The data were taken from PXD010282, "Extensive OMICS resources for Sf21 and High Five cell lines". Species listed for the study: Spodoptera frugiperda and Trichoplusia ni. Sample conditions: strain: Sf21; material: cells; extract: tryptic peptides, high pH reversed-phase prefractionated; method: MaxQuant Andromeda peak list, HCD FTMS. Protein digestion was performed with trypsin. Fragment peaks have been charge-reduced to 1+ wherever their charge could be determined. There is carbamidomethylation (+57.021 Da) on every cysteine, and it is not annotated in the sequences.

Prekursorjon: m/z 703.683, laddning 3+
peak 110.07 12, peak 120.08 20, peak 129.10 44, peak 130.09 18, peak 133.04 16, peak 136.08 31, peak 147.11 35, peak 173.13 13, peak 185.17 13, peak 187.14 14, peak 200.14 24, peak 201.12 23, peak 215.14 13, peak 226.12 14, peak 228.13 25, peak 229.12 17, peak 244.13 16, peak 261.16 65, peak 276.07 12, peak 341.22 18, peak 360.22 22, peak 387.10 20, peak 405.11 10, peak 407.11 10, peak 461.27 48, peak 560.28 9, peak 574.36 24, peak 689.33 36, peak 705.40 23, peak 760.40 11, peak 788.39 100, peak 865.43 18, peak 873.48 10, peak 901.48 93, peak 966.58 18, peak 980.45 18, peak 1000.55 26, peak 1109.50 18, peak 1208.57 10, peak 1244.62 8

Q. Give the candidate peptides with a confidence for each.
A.
1. KGPNYEVIVEDCMLTVNK - 99%

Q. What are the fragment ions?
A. 147.11: y1, 261.16: y2, 360.22: y3, 461.27: y4, 574.36: y5, 705.40: y6, 865.43: y7, 980.45: y8, 1109.50: y9, 1208.57: y10, 560.28: b5, 689.33: b6, 788.39: b7, 901.48: b8, 1000.55: b9, 1244.62: b11, 129.10: y1-H2O, 130.09: y1-NH3, 244.13: y2-NH3, 760.40: a7, 873.48: a8, 173.13: int. TV-CO, 187.14: int. LT-CO, 201.12: int. TV, 215.14: int. LT, 229.12: int. EV, 276.07: int. DC, 387.10: int. EDC-H2O, 405.11: int. EDC, 407.11: int. DCM, 133.04: imm(C(cam)), 136.08: imm(Y)

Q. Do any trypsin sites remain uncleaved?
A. 1: after K1.

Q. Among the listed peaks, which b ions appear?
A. b5, b6, b7, b8, b9 and b11.